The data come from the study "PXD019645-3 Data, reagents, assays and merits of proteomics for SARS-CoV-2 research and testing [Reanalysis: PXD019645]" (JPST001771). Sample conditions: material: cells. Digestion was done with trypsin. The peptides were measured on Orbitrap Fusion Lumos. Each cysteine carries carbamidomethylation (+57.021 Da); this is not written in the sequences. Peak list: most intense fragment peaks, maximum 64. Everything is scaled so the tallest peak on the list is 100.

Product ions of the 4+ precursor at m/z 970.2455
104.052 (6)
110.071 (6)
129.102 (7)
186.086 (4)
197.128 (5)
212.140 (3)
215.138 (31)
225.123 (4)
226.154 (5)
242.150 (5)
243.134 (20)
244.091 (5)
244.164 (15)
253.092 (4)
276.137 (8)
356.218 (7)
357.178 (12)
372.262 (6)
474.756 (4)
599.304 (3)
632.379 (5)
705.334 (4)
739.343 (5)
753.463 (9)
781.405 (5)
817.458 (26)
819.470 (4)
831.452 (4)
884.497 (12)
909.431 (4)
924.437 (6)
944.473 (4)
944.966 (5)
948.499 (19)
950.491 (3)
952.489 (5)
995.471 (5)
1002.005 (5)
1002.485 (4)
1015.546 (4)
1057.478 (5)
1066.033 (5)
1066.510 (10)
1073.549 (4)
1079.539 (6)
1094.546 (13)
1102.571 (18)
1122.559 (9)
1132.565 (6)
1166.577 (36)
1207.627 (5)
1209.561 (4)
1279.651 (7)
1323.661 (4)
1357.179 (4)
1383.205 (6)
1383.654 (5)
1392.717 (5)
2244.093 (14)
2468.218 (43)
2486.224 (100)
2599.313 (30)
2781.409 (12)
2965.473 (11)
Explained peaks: 244.164 is y2; 372.262 is y3; 632.379 is y5; 817.458 is y7; 948.499 is y8; 474.756 is y8^2; 1079.539 is y9; 1166.577 is y10; 1279.651 is y11; 1066.033 is y19^2; 243.134 is b2; 356.218 is b3; 599.304 is b5; 1392.717 is b12; 952.489 is b17^2; 2486.224 is b23; 2599.313 is b24; 129.102 is y1-H2O; 226.154 is y2-H2O; 753.463 is y7-CH4SO; 884.497 is y8-CH4SO; 1015.546 is y9-CH4SO; 1102.571 is y10-CH4SO; 225.123 is b2-H2O; 781.405 is b7-H2O; 2468.218 is b23-H2O; 2781.409 is b26-H2O; 215.138 is a2; 186.086 is int. AN; 242.150 is int. IQ; 244.091 is int. QD; 253.092 is int. HD; 276.137 is int. M[Oxidation]K; 357.178 is int. IQD; 104.052 is imm M; 110.071 is imm H
Shortlist: {"EIIQDVTLHDLDVANARPQGGQDILSMMGQLM[Oxidation]KPK": "probable"}
Modifications: oxidation on M32
Molecular formula: C165H277N47O54S3
Monoisotopic mass: 3876.9536 Da
Share of listed intensity explained: 75%
Backbone bonds with an ion: 15 of 34
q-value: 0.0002
Observed mass: 3876.953 Da